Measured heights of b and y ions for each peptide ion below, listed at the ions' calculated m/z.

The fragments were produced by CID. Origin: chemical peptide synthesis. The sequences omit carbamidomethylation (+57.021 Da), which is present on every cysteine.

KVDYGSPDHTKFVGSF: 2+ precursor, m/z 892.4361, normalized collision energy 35
1) 737.870(1000) b13^2+
2) 809.897(610) b15^2+
3) 862.394(400) b8
4) 922.478(310) y8
5) 766.381(300) b14^2+
6) 1134.558(270) y10
7) 1441.675(210) y13
8) 778.854(200) y14^2+
9) 1228.596(200) b11
10) 828.389(170) y15^2+
11) 650.314(150) b6
12) 343.198(140) b3
13) 688.336(140) b12^2+
14) 999.453(140) b9
15) 684.372(120) y6
16) 1100.501(120) b10
17) 1278.611(110) y12
18) 785.419(100) y7
19) 556.277(70) y5
20) 614.801(50) b11^2+
21) 1221.590(50) y11
22) 1375.664(50) b12
23) 506.261(40) b4
24) 721.341(40) y13^2+
25) 1556.702(40) y14
26) 409.208(30) y4
27) 563.282(30) b5
28) 519.256(20) y9^2+
29) 611.299(20) y11^2+
30) 747.367(20) b7
31) 1037.505(20) y9
32) 1474.733(20) b13
33) 310.140(10) y3
34) 550.754(10) b10^2+
35) 567.783(10) y10^2+
36) 639.809(10) y12^2+

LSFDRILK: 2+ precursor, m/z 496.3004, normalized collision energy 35
1) 845.488(1000) b7
2) 439.758(860) y7^2+
3) 396.242(640) y6^2+
4) 529.382(530) y4
5) 791.477(530) y6
6) 732.404(400) b6
7) 463.219(270) b4
8) 878.509(230) y7
9) 644.409(200) y5
10) 201.123(160) b2
11) 260.197(130) y2
12) 619.320(130) b5
13) 147.113(110) y1
14) 423.248(50) b7^2+
15) 366.706(40) b6^2+
16) 373.281(40) y3
17) 265.195(20) y4^2+
18) 348.192(10) b3

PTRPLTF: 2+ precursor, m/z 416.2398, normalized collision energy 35
1) 333.700(1000) b6^2+
2) 666.393(940) b6
3) 166.086(670) y1
4) 565.346(570) b5
5) 355.209(480) b3
6) 267.134(410) y2
7) 477.271(320) y4
8) 734.420(300) y6
9) 633.372(270) y5
10) 199.108(90) b2
11) 283.176(80) b5^2+
12) 380.218(50) y3
13) 367.713(40) y6^2+
14) 452.262(20) b4

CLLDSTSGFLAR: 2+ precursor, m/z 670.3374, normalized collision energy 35
1) 953.469(1000) y9
2) 1066.553(890) y10
3) 246.156(480) y2
4) 387.206(480) b3
5) 838.442(420) y8
6) 502.233(370) b4
7) 274.122(350) b2
8) 563.330(330) y5
9) 751.410(320) y7
10) 650.362(290) y6
11) 359.240(160) y3
12) 506.309(140) y4
13) 589.265(110) b5
14) 981.435(100) b9
15) 777.345(80) b7
16) 1165.556(80) b11
17) 834.366(60) b8
18) 690.313(50) b6
19) 1094.519(50) b10
20) 590.322(30) y11^2+
21) 533.780(20) y10^2+
22) 325.685(10) y6^2+

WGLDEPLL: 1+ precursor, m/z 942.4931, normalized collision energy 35
1) 601.262(1000) b5
2) 811.398(700) b7
3) 342.239(270) y3
4) 472.219(140) b4
5) 471.281(120) y4
6) 698.314(90) b6
7) 699.392(60) y6
8) 756.414(50) y7
9) 586.308(30) y5
10) 357.192(20) b3

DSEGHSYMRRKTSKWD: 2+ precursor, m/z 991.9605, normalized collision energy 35
1) 934.447(1000) y15^2+
2) 925.442(210) b15^2+
3) 826.410(100) y13^2+
4) 832.402(50) b14^2+
5) 674.315(10) b11^2+
6) 764.394(10) y6
7) 920.495(10) y7
8) 1063.426(10) b9
9) 1219.527(10) b10

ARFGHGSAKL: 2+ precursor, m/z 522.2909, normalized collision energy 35
1) 456.744(1000) b9^2+
2) 784.385(200) b8
3) 392.696(100) b8^2+
4) 569.294(100) b5
5) 475.287(50) y5
6) 713.348(50) b7
7) 260.197(33) y2
8) 357.178(33) b7^2+
9) 432.235(33) b4
10) 612.346(33) y6
11) 816.436(33) y8
12) 331.234(17) y3
13) 486.772(17) y9^2+
14) 626.316(17) b6

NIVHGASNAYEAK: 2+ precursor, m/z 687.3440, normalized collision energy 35
1) 910.427(1000) y9
2) 524.246(860) y10^2+
3) 1047.485(830) y10
4) 573.781(780) y11^2+
5) 679.352(490) b7
6) 464.262(240) b4
7) 1156.538(230) b11
8) 1146.554(220) y11
9) 782.368(190) y7
10) 853.405(170) y8
11) 1227.575(140) b12
12) 327.203(120) b3
13) 592.320(100) b6
14) 228.134(90) b2
15) 864.432(90) b9
16) 1027.496(80) b10
17) 218.150(70) y2
18) 521.283(70) b5
19) 578.773(60) b11^2+
20) 510.256(50) y4
21) 630.323(50) y12^2+
22) 347.193(40) y3
23) 793.395(40) b8
24) 455.717(30) y9^2+
25) 581.293(30) y5
26) 695.336(30) y6
27) 614.291(20) b12^2+